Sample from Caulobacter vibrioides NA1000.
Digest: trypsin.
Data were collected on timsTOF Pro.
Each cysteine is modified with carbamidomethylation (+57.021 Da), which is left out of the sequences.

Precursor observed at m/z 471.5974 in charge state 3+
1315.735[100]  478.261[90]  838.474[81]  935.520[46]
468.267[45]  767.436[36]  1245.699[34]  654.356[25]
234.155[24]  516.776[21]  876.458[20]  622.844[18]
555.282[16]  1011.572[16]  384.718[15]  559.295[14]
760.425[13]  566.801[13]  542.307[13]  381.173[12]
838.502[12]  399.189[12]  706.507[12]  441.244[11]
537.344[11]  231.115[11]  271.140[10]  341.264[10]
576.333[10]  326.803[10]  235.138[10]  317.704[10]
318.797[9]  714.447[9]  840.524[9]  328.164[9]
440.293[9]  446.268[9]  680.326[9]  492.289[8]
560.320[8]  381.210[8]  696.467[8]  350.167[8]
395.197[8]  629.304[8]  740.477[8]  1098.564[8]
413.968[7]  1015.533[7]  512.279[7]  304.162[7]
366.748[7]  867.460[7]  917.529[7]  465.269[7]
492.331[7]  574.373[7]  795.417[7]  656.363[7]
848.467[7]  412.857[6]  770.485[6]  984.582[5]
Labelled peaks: y3+ +FSK (381.210), y4+ +P (478.261), y6+ +SD (680.326), y8+ +PV (876.458), y9++ +R (516.776), y11++ +IV (622.844), y12+ +A (1315.735), b5+ (537.344), b6++ +P (317.704), b9+ +VSD (935.520), b9++ (468.267), y9-NH3+ (1015.533), b9-H2O+ (917.529), internal-PVSD (399.189), internal-AIVR (440.293)
Putative peptide: PAIVRPVSDPFSK
Est. probability: 99%
Alternatives: none
Modified residues: none | Formula: C65H105N17O18 | Calculated monoisotopic mass: 1411.7823 Da | Backbone bonds with an ion: 8 of 12 | Protein: Phosphogluconate dehydratase (edd, A0A0H3CB86) | Species: Caulobacter vibrioides | Termini: one end was not made by the enzyme | Residues the ladder does not order: I3-V4, S8-D9, F11-K13